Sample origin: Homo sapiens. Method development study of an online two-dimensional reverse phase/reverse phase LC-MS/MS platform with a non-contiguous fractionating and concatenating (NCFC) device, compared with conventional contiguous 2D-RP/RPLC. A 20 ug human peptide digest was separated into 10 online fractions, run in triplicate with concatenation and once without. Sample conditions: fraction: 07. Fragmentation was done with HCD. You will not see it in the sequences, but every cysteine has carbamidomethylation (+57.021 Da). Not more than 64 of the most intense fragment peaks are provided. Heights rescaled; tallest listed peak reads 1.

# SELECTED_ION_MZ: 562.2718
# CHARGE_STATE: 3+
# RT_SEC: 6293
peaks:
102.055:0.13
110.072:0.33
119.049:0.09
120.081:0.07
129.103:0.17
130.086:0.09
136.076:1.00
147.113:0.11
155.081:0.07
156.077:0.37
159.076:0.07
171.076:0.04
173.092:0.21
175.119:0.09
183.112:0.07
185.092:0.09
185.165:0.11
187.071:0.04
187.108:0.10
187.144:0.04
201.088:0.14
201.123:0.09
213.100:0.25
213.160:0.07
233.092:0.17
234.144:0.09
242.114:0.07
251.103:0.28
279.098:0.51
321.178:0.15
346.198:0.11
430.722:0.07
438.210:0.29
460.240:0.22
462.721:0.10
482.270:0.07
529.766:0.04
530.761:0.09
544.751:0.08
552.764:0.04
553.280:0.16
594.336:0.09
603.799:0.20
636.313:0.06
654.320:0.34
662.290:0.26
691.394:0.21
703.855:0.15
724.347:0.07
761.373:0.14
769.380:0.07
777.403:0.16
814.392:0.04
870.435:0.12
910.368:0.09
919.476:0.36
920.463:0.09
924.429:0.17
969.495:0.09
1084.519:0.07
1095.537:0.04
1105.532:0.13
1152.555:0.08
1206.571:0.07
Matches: {"YDVTTGEPIRDPQGH": "99%"}
Modifications: none; Matched intensity: 55%; Bond coverage: 9 of 14; Protein: Long-chain fatty acid transport protein 3 (SLC27A3, Q5K4L6); Position in protein: 462-476; Taxon: Homo sapiens; Precursor neutral mass: 1683.794 Da; Order taken from the database: G6-E7, P8-D11, P12-Q13
Peak labels: 156.077 is y1+, 213.100 is y2+, 438.210 is y4+, 919.476 is y8+, 460.240 is y8++, 1105.532 is y10+, 553.280 is y10++, 603.799 is y11++, 654.320 is y12++, 703.855 is y13++, 761.373 is y14++, 279.098 is b2+, 251.103 is a2+, 159.076 is int TG, 183.112 is int VT-H2O, 187.071 is int GE, 201.123 is int VT, 482.270 is int PIRD, 102.055 is imm. E, 110.072 is imm. H, 136.076 is imm. Y